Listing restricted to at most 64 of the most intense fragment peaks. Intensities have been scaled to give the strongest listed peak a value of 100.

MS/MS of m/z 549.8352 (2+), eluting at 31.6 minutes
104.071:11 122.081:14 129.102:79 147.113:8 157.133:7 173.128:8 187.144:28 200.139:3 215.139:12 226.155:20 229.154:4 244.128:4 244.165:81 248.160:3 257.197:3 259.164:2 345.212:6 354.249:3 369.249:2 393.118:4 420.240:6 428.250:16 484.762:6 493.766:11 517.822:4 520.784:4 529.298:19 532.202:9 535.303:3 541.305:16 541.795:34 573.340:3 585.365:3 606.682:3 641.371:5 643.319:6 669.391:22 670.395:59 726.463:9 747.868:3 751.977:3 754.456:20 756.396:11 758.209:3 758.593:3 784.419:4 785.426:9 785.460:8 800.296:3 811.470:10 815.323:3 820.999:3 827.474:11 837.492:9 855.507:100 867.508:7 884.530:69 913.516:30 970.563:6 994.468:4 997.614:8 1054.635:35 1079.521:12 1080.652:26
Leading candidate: TIVNRGITPK
Certainty: 99%
Molecular formula: C48H87N15O14 | Monoisotopic mass: 1097.6557 Da | Bond coverage: 8 of 9 | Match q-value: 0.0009 | Protein: Calcium-independent phospholipase A2-gamma (PNPLA8, Q9NP80) | Residues the ladder does not order: R5-G6
What each peak is:
855.507 b8
244.165 y2
129.102 y1-H2O
884.530 y8
187.144 a2
226.155 y2-H2O
754.456 b7
428.250 b4
215.139 b2
837.492 b8-H2O
726.463 a7
147.113 y1
785.460 y7
997.614 y9
867.508 y8-NH3
345.212 y3
641.371 b6

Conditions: The sample is from Homo sapiens. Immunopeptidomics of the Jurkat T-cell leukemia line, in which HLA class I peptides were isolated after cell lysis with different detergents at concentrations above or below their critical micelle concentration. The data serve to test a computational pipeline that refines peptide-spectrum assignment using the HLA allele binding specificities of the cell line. The peptides went into the measurement without being digested by a protease. The instrument was Orbitrap Fusion Lumos.